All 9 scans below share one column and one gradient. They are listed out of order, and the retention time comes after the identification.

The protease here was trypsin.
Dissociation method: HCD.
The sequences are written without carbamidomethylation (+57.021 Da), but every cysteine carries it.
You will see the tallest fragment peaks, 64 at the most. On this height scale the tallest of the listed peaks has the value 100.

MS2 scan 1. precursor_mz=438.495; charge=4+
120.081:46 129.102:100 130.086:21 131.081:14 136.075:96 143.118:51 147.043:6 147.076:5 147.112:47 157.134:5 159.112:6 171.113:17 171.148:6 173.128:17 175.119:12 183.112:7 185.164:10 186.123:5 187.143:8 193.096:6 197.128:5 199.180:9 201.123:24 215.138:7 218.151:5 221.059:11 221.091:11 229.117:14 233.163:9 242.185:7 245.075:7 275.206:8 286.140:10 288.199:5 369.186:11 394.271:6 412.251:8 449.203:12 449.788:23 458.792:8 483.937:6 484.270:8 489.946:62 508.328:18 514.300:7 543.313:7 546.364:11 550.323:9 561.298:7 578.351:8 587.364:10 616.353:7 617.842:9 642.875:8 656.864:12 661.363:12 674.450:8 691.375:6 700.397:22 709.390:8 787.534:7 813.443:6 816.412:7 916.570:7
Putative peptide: YGIDEGTVELKGTIKK - 0.99
Labelled peaks: 129.102 y1-H2O, 130.086 y1-NH3, 136.075 imm(Y), 147.112 y1, 193.096 a2, 221.091 b2, 275.206 y2, 286.140 int GID, 394.271 y7++, 449.203 b4, 449.788 y8-H2O++, 458.792 y8++, 508.328 y9++, 546.364 y5, 578.351 y11-H2O++, 587.364 y11++, 642.875 y12-H2O++, 674.450 y6, 700.397 y13-H2O++, 709.390 y13++, 787.534 y7, 916.570 y8
Retention time: 50.9 min

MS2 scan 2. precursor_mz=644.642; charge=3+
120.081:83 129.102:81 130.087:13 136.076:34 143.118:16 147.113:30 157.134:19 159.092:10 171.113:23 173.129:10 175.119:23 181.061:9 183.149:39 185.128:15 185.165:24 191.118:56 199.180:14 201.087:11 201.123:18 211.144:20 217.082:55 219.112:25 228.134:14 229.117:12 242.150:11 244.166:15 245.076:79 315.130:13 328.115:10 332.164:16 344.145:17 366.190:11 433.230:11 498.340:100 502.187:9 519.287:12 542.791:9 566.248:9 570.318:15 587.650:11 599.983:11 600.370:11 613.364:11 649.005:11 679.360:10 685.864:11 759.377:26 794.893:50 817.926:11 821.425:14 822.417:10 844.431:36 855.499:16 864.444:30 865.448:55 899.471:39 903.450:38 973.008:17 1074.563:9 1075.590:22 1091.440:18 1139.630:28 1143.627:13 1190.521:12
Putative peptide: DEVACDVCKELDPLIR - 0.99
Labelled peaks: 175.119 y1, 217.082 a2, 245.076 b2, 344.145 b3, 498.340 y4, 613.364 y5, 679.360 y11++, 759.377 y12++, 794.893 y13++, 844.431 y14++, 855.499 y7, 1143.627 y9
Retention time: 59.0 min

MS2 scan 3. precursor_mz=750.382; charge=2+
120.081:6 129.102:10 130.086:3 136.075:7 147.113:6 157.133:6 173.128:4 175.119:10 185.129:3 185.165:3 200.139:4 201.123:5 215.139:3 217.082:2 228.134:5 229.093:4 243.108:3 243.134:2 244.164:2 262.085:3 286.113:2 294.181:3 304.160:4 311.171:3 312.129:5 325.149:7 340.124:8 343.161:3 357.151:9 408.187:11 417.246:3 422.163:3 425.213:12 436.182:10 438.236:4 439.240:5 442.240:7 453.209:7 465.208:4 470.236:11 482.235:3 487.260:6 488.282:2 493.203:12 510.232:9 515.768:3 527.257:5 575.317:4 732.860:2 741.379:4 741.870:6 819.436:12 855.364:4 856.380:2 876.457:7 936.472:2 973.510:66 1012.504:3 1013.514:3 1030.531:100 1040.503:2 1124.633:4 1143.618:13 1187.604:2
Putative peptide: AGNNLGPGPFSAIER - 0.99
Labelled peaks: 120.081 imm(F), 157.133 int AI-CO, 175.119 y1, 185.129 int AI, 200.139 int NL-CO, 215.139 int IE-CO, 228.134 int NL, 229.093 int NN, 243.108 b3, 243.134 int IE, 286.113 int GNN, 304.160 y2, 340.124 b4-NH3, 357.151 b4, 417.246 y3, 442.240 a5, 453.209 b5-NH3, 470.236 b5, 487.260 y9++, 488.282 y4, 510.232 b6-NH3, 515.768 y10++, 527.257 b6, 575.317 y5, 741.379 parent-H2O++, 741.870 parent-NH3++, 819.436 y7, 876.457 y8, 973.510 y9, 1013.514 y10-NH3, 1030.531 y10, 1143.618 y11
Retention time: 43.7 min

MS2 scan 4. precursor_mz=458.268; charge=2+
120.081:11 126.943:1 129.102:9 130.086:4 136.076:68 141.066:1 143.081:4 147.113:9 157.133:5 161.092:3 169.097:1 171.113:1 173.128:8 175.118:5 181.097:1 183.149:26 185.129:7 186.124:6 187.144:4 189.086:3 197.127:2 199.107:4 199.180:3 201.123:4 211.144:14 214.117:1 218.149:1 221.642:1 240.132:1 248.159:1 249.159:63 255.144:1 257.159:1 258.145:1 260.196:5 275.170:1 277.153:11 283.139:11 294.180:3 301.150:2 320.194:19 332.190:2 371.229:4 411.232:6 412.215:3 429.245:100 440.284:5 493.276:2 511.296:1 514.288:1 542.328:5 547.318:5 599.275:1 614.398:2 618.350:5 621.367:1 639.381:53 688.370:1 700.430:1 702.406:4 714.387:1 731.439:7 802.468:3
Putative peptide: YLPLPGQK - 0.99
Labelled peaks: 129.102 y1-H2O, 130.086 y1-NH3, 136.076 imm(Y), 147.113 y1, 183.149 int LP-CO, 211.144 int LP, 249.159 a2, 257.159 y2-H2O, 258.145 y2-NH3, 275.170 y2, 277.153 b2, 283.139 int PGQ, 320.194 y6++, 332.190 y3, 411.232 y4-H2O, 412.215 y4-NH3, 429.245 y4, 493.276 int PLPGQ, 542.328 y5, 639.381 y6
Retention time: 27.9 min

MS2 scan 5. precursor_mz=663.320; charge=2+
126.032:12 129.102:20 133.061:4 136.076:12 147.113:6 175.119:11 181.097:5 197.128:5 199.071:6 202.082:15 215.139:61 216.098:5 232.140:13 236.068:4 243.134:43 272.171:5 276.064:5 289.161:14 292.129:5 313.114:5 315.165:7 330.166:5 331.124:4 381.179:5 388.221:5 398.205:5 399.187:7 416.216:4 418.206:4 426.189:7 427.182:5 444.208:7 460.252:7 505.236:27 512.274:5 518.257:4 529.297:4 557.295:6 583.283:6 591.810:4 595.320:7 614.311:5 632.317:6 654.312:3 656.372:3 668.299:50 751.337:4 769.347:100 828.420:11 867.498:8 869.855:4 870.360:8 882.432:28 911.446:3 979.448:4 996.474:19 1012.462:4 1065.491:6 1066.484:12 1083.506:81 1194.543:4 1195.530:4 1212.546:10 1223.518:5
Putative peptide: LESNLTYSENR - 0.99
Labelled peaks: 136.076 imm(Y), 175.119 y1, 202.082 int SN, 215.139 a2, 243.134 b2, 289.161 y2, 313.114 int ESN-H2O, 315.165 int SNL, 330.166 b3, 331.124 int ESN, 416.216 a4, 418.206 y3, 427.182 b4-NH3, 444.208 b4, 505.236 y4, 529.297 a5, 557.295 b5, 654.312 parent-H2O++, 668.299 y5, 751.337 y6-H2O, 769.347 y6, 882.432 y7, 979.448 y8-NH3, 996.474 y8, 1065.491 y9-H2O, 1066.484 y9-NH3, 1083.506 y9, 1194.543 y10-H2O, 1195.530 y10-NH3, 1212.546 y10
Retention time: 18.0 min

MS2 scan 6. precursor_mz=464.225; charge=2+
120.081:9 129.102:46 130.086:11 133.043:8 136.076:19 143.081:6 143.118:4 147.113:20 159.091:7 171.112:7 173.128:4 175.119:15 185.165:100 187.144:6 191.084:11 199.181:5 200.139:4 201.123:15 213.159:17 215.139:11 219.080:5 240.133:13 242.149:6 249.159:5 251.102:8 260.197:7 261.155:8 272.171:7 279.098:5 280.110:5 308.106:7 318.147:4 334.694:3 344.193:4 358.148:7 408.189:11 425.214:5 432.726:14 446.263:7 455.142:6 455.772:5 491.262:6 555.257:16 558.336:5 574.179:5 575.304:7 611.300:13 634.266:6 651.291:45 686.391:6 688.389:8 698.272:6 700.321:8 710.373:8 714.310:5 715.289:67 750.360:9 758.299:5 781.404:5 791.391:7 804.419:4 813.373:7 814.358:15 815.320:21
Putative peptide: LVCFM(ox)NK - 0.99
Labelled peaks: 120.081 imm(F), 129.102 y1-H2O, 130.086 y1-NH3, 133.043 imm(C(cam)), 147.113 y1, 185.165 a2, 213.159 b2, 261.155 y2, 344.193 y3-CH4SO, 358.148 y5++, 408.189 y3, 455.142 int CFM(ox), 491.262 y4-CH4SO, 555.257 y4, 651.291 y5-CH4SO, 715.289 y5, 750.360 y6-CH4SO, 814.358 y6
Retention time: 16.6 min

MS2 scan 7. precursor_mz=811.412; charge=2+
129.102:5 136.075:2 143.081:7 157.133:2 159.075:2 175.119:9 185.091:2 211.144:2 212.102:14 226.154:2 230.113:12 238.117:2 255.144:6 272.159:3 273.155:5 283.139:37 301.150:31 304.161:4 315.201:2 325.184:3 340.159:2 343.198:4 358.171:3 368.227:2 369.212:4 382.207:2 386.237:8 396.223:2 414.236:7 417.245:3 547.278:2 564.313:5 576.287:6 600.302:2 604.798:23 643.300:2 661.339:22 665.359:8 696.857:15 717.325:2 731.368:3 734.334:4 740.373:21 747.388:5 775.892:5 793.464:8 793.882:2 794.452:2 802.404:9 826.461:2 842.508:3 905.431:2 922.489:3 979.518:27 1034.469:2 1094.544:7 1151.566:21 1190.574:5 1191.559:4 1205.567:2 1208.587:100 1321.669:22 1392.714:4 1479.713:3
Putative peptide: AASAIGGDGEKTFIER - 0.99
Labelled peaks: 143.081 b2, 159.075 int AS, 175.119 y1, 212.102 b3-H2O, 230.113 b3, 272.159 int SAI, 273.155 a4, 283.139 b4-H2O, 301.150 b4, 304.161 y2, 343.198 int ASAI, 386.237 a5, 396.223 b5-H2O, 414.236 b5, 417.245 y3, 564.313 y4, 576.287 y10++, 604.798 y11++, 643.300 b8, 661.339 y12++, 665.359 y5, 696.857 y13++, 731.368 y14-H2O++, 740.373 y14++, 775.892 y15++, 802.404 parent-H2O++, 922.489 y7, 979.518 y8, 1094.544 y9, 1151.566 y10, 1190.574 y11-H2O, 1191.559 y11-NH3, 1205.567 b13, 1208.587 y11, 1321.669 y12, 1392.714 y13
Retention time: 22.5 min

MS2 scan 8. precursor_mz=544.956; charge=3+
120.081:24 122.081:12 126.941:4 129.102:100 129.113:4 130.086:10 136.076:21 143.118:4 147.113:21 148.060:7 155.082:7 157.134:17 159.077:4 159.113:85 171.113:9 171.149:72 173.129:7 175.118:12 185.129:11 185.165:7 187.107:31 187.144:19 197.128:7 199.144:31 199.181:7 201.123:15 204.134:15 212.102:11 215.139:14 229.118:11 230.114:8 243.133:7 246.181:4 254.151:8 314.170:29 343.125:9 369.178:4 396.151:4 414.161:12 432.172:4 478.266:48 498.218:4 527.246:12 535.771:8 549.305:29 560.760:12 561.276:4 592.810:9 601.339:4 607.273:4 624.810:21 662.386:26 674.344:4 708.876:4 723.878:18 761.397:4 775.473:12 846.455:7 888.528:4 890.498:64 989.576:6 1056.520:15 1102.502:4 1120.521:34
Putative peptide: SVVVKPDM(ox)SLEDAVK - 0.99
Labelled peaks: 129.102 y1-H2O, 130.086 y1-NH3, 147.113 y1, 159.113 y3++, 187.107 b2, 246.181 y2, 560.760 y10++, 592.810 y11-CH4SO++, 624.810 y11++, 674.344 y12++, 723.878 y13++, 761.397 y7, 1056.520 y10-CH4SO, 1102.502 y10-H2O, 1120.521 y10
Looks chimeric with: VVDLLAPYAK (2+), giving 199.144 b2, 314.170 b3, 478.266 y4, 549.305 y5, 662.386 y6, 775.473 y7, 890.498 y8
Retention time: 43.3 min

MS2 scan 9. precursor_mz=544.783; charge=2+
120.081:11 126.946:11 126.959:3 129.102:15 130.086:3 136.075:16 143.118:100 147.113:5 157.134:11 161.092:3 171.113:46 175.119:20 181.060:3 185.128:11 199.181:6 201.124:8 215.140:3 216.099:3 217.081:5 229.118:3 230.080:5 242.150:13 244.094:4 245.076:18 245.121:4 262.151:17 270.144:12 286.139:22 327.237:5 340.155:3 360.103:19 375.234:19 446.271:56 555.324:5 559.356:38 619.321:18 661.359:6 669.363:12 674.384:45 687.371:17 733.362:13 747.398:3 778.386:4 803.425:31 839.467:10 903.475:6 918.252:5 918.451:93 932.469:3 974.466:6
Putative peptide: GLDEDIAISR - 0.99
Labelled peaks: 143.118 a2, 157.134 int IA-CO, 171.113 b2, 175.119 y1, 185.128 int IA, 201.124 int IS, 217.081 int DE-CO, 229.118 int LD, 245.076 int DE, 245.121 y2-NH3, 262.151 y2, 286.139 b3, 360.103 int DED, 375.234 y3, 446.271 y4, 559.356 y5, 674.384 y6, 803.425 y7, 918.451 y8
Retention time: 31.3 min